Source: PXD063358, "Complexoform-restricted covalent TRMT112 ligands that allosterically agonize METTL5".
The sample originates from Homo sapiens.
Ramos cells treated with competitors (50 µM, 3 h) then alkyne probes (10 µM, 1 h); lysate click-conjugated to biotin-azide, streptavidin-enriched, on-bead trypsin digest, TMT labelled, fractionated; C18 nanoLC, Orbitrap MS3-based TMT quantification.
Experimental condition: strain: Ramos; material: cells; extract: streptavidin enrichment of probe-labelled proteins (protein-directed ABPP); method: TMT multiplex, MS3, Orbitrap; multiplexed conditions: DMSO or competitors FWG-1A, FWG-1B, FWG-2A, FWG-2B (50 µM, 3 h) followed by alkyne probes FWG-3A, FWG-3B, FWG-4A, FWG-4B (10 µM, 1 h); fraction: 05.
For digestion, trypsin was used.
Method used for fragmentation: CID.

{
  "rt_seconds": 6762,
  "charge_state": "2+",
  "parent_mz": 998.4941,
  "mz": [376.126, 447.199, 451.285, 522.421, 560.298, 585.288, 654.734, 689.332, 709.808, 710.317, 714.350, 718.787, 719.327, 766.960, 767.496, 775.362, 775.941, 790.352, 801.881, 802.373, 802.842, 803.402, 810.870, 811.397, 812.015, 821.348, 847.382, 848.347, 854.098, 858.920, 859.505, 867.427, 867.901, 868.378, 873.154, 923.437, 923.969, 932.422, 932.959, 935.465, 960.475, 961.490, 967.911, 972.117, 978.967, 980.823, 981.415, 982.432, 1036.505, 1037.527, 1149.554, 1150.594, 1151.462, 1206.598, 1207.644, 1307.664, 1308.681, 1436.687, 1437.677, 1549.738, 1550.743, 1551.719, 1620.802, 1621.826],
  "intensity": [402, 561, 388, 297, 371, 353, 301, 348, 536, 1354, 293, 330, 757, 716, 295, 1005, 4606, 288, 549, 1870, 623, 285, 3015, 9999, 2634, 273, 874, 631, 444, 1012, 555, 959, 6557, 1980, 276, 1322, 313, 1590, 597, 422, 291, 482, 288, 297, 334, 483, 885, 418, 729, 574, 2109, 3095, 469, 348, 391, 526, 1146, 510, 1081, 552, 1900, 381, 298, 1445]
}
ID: [TMTpro]-WNTDNTLGTEIAIED
ID confidence: fairly high, 90%
PTMs: a TMTpro tag on the N-terminus; Formula: C80[13C]7H135N19[15N]2O32; Monoisotopic mass: 1994.9758 Da; Mass error: -1.1 ppm; From protein: Non-selective voltage-gated ion channel VDAC2 (VDAC2, P45880); Position in protein: 86-100; Protein's organism: Homo sapiens; Termini: one end was not made by the enzyme; Residues whose order the peaks leave open: W1-N5, I13-D15
Peak labels: 447.199 y(4), 560.298 y(5), 689.332 y(6), 790.352 y(7), 847.382 y(8), 960.475 y(9), 935.465 b(5), 1036.505 b(6), 1149.554 b(7), 1206.598 b(8), 1307.664 b(9), 1436.687 b(10), 1549.738 b(11), 1620.802 b(12), 803.402 b(4)-H2O